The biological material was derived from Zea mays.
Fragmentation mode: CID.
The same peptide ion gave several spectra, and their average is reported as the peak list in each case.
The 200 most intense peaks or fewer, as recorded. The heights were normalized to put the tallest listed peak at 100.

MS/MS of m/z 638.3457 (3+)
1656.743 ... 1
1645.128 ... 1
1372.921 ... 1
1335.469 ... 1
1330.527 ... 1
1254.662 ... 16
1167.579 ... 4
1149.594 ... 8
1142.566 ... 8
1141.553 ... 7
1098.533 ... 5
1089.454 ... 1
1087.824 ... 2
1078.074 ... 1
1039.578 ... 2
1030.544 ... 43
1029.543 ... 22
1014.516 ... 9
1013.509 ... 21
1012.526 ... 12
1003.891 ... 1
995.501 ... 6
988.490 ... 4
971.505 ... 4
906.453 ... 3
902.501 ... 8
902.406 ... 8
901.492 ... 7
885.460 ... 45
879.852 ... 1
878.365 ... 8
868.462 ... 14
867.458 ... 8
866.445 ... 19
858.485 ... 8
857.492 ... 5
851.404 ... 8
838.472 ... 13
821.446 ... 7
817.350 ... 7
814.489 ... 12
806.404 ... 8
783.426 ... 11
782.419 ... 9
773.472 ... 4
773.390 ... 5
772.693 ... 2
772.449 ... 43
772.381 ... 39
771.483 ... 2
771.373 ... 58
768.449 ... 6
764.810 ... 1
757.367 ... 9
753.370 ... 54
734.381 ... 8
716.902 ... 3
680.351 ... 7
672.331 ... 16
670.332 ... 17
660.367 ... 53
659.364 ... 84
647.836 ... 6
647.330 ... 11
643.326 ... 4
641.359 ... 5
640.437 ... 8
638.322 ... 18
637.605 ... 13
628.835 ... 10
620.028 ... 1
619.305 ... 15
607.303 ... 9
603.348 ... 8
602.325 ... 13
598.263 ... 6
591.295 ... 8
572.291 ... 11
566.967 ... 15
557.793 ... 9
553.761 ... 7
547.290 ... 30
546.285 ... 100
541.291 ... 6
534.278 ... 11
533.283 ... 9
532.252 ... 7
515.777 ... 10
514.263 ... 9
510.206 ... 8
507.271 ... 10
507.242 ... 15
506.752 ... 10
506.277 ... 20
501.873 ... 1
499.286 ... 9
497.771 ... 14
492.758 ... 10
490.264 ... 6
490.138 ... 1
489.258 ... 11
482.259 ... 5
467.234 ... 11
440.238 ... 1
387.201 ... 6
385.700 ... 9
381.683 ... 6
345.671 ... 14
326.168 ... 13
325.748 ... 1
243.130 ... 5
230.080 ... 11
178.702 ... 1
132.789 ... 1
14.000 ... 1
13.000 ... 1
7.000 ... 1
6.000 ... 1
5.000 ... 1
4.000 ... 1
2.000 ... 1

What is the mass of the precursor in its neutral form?
It is 1912.015 Da, since (m/z − 1.00728) × 3 gives that value.

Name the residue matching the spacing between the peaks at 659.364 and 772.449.
Spacing 113.085 -> leucine or isoleucine (L/I), residue mass 113.084.

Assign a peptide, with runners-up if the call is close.
KPDISETIQELLGGEVGK (very strong)

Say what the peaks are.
{"489.258": "y5", "546.285": "y6 +G", "659.364": "y7 +L", "772.449": "y8 +L", "901.492": "y9 +E", "1029.543": "y10 +Q", "541.291": "b5", "670.332": "b6 +E", "771.373": "b7 +T", "1012.526": "b9 +IQ", "506.752": "b9++", "1141.553": "b10 +E", "1254.662": "b11 +L", "641.359": "y7-H2O", "506.277": "y10-H2O++", "753.370": "b7-H2O", "866.445": "b8-H2O", "995.501": "b9-NH3", "497.771": "b9-H2O++", "619.305": "b11-NH3++", "243.130": "int. EL", "326.168": "int. PDI", "490.264": "y5 isotope", "547.290": "y6 isotope", "660.367": "y7 isotope", "772.381": "b7 isotope", "773.390": "b7 2nd isotope", "867.458": "b8-H2O isotope", "902.501": "y9 isotope", "1142.566": "b10 isotope"}